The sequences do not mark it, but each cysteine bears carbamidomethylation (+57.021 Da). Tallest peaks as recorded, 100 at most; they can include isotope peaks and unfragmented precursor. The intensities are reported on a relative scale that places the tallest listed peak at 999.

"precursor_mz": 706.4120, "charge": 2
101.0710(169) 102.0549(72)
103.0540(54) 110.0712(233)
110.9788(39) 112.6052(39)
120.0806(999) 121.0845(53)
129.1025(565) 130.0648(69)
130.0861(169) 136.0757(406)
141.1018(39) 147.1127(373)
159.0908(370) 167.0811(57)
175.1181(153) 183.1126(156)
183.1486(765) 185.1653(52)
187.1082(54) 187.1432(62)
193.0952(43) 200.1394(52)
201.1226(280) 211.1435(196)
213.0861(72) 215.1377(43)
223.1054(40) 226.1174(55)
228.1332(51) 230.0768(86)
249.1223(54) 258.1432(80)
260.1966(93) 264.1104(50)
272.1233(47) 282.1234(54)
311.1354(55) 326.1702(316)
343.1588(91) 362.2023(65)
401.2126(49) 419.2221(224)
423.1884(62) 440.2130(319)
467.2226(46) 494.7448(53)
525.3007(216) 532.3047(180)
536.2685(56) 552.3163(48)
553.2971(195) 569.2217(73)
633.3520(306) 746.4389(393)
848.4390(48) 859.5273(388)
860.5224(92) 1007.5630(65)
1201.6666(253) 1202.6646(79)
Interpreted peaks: y1 +K at 147.1127; y3 +SQ at 362.2023; y4 +G at 419.2221; y5 +L at 532.3047; y6 +T at 633.3520; y7 +L at 746.4389; y8 +L at 859.5273; y11 +DNI at 1201.6666; b2 +PI at 211.1435; b3 +D at 326.1702; b4 +N at 440.2130; b5 +I at 553.2971; y1-H2O at 129.1025; y1-NH3 at 130.0861; y2-NH3 at 258.1432; y4-H2O at 401.2126; b4-NH3 at 423.1884; b5-NH3 at 536.2685; a2 at 183.1486; a5 at 525.3007; int LT-CO at 187.1432; int NI-CO at 200.1394; int LT at 215.1377; int NI at 228.1332; int DN at 230.0768; int IDN at 343.1588; immonium Q at 101.0710; y11 isotope at 1202.6646
ID: PIDNILLTLGSQK
Match confidence: 99%
Other possibilities: nothing close
Modifications: none
Calculated mass: 1410.8082 Da
Error: +0.9 ppm
Explained intensity: 59%
Cleavages seen: 10 of 12
Source protein: Uncharacterized protein (MEDL_33279, A0A8S3SGV8)
Taxon: Mytilus edulis
Neutral mass: 1410.809 Da
Order not fixed by the main ion series: P1-I2, S11-Q12

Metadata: The sample is from Mytilus edulis. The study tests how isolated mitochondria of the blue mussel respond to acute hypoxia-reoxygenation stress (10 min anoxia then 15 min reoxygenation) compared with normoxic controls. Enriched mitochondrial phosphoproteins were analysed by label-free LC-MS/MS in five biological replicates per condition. Conditions of this sample: material: digestive gland mitochondria; extract: phosphoprotein enrichment; treatment: normoxic control. Digestion protease: trypsin. The measurements were made on Q Exactive.